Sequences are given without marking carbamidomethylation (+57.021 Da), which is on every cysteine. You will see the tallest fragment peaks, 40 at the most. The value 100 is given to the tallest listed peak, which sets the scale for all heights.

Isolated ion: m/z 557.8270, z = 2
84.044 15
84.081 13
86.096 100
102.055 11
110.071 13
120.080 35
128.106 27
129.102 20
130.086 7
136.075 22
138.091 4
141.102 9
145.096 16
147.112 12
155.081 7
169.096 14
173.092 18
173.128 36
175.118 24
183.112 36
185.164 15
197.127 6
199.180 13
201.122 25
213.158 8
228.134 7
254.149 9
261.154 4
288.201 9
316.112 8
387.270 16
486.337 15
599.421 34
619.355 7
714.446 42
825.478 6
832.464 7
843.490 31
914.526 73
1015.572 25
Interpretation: VTAEDLVVLR
Certainty: confident
Matched intensity: 72% | Taxon: Mytilus edulis
Explained peaks:
* 84.044 = imm E-H2O
* 86.096 = imm L/I
* 102.055 = imm E
* 145.096 = TA-CO internal
* 155.081 = TA-H2O internal
* 173.092 = TA internal
* 173.128 = a2
* 175.118 = y1
* 183.112 = b2-H2O
* 185.164 = LV-CO internal
* 201.122 = b2
* 213.158 = LV internal
* 254.149 = b3-H2O
* 288.201 = y2
* 316.112 = AED internal
* 387.270 = y3
* 486.337 = y4
* 599.421 = y5
* 714.446 = y6
* 825.478 = y7-H2O
* 843.490 = y7
* 914.526 = y8
* 1015.572 = y9

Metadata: The biological source of the sample is Mytilus edulis. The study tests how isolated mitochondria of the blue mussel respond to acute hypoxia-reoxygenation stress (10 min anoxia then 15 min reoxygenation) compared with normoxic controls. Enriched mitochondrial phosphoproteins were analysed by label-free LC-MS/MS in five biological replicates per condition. The sample: material: digestive gland mitochondria; extract: phosphoprotein enrichment; treatment: hypoxia-reoxygenation (10 min anoxia, 15 min reoxygenation). Enzyme used for proteolysis: trypsin. MS/MS acquired on Q Exactive.